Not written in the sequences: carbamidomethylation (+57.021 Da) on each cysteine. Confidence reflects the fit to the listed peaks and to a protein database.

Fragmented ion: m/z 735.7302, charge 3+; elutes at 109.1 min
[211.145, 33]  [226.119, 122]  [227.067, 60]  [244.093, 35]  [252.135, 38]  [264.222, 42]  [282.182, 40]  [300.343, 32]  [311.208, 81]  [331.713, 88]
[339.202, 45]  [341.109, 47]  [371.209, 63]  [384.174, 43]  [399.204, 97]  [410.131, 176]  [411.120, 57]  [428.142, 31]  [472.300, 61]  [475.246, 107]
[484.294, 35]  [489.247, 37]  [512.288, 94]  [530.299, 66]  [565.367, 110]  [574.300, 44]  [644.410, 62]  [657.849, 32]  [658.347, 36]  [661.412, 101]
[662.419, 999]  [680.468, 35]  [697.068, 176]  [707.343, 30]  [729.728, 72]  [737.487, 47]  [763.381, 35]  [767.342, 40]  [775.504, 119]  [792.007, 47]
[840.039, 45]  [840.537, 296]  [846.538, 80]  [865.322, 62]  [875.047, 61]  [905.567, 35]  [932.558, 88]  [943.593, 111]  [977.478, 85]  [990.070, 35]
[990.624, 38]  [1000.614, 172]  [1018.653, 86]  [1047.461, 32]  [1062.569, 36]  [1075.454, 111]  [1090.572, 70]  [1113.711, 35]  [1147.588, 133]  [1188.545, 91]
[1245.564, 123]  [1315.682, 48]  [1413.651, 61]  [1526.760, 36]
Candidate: QDDS[+79.9663]PPR[+6.0201]PIIGPALPPGFIK[+4.0251]
Confidence: very high, 99%
Also possible: none
Molecular formula: C92[13C]6H152[2H]4N25O30P
Precursor error: +2.2 ppm
Bonds covered: 10 of 19
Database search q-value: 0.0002
Protein: GPALPP motifs-containing protein 1 (GPALPP1, Q8IXQ4)
Position in protein: 102-121
Species: Homo sapiens
Measured neutral mass: 2204.169 Da
Residues the ladder does not order: Q1-D2, D3-S4, P6-I10, P16-F18, I19-K20
Peak identities:
mz,ion
264.22,y2
565.37,y5
662.42,y6
331.71,y6(2+)
775.50,y7
846.54,y8
943.59,y9
472.30,y9(2+)
1000.61,y10
792.01,y15(2+)
840.54,y16(2+)
244.09,b2
875.05,y17-98(2+)
932.56,y18-98(2+)
990.07,y19-98(2+)
227.07,b2-17
341.11,b3-18
428.14,b4-98
865.32,b7-17
1075.45,b9-17
1188.55,b10-17
1245.56,b11-17
1413.65,b13-17
763.38,b14-18(2+)
729.73,precursor-18(3+)
211.15,internal PI
226.12,internal GPA
252.14,internal PPG
282.18,internal PAL
339.20,internal IGPA
399.20,internal PPGF
512.29,internal PPGFI

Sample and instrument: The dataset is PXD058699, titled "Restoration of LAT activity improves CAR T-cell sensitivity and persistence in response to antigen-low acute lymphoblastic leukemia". Sample origin: Homo sapiens. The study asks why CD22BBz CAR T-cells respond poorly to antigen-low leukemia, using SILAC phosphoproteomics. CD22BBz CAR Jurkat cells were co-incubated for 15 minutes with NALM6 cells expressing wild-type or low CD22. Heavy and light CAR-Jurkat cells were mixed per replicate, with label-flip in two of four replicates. The digest was prepared with trypsin. The mass spectrometer used was Q Exactive HF-X, with HCD as the fragmentation method.